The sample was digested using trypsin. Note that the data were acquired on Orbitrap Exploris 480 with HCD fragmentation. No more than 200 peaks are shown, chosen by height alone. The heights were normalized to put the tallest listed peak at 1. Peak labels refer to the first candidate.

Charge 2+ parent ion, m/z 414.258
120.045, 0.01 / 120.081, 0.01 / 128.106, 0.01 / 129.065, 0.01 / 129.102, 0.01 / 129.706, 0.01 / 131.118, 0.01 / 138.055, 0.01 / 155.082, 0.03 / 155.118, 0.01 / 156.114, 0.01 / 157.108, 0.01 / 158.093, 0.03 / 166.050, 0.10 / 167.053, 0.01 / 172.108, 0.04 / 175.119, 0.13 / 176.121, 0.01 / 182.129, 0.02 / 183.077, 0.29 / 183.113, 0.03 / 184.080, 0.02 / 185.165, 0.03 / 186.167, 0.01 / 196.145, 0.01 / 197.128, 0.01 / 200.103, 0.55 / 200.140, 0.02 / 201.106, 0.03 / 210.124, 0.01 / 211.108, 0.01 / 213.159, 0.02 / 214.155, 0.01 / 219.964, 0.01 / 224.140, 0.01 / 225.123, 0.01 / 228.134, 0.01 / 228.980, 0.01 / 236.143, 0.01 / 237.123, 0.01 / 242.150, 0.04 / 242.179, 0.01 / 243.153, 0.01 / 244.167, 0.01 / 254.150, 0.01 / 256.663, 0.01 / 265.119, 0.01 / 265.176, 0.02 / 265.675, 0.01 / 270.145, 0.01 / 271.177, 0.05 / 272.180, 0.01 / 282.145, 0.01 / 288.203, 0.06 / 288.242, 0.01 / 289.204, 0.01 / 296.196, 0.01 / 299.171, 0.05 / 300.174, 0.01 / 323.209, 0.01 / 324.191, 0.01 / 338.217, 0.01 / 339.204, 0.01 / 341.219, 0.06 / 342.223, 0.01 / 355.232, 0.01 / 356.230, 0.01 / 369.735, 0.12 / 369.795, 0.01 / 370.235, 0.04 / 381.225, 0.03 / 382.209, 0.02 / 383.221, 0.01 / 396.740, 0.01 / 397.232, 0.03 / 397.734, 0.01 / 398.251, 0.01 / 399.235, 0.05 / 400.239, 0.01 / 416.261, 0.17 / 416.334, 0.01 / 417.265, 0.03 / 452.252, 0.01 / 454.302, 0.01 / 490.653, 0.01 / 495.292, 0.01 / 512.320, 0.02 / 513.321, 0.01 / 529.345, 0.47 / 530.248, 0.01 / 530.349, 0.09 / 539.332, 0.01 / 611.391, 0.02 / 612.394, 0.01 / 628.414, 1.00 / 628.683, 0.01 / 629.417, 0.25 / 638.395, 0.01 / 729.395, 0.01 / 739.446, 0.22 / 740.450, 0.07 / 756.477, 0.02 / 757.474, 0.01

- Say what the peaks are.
  157.108 = y1-H2O | 158.093 = y1-NH3 | 172.108 = a2 | 175.119 = y1 | 176.121 = y1 iso1 | 183.077 = b2-NH3 | 184.080 = b2-NH3 iso1 | 185.165 = int. VI-CO | 186.167 = int. VI-CO iso1 | 200.103 = b2 | 200.140 = int. QV-CO | 201.106 = b2 iso1 | 213.159 = int. VI | 214.155 = int. IQ-CO | 228.134 = int. QV | 242.150 = int. IQ | 243.153 = int. IQ iso1 | 256.663 = y4-NH3++ | 265.176 = y4++ | 265.675 = y4++ iso1 | 271.177 = a3 | 272.180 = a3 iso1 | 282.145 = b3-NH3 | 288.203 = y2 | 289.204 = y2 iso1 | 299.171 = b3 | 300.174 = b3 iso1 | 341.219 = int. QVI | 342.223 = int. QVI iso1 | 355.232 = int. IQI | 398.251 = y3-H2O | 399.235 = y3-NH3 | 400.239 = y3-NH3 iso1 | 416.261 = y3 | 417.265 = y3 iso1 | 454.302 = int. VIQI | 512.320 = y4-NH3 | 513.321 = y4-NH3 iso1 | 529.345 = y4 | 530.349 = y4 iso1 | 611.391 = y5-NH3 | 612.394 = y5-NH3 iso1 | 628.414 = y5 | 629.417 = y5 iso1 | 739.446 = y6-NH3 | 740.450 = y6-NH3 iso1 | 756.477 = y6 | 757.474 = y6 iso1

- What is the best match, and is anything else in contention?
  AQVIQIR, probability 99%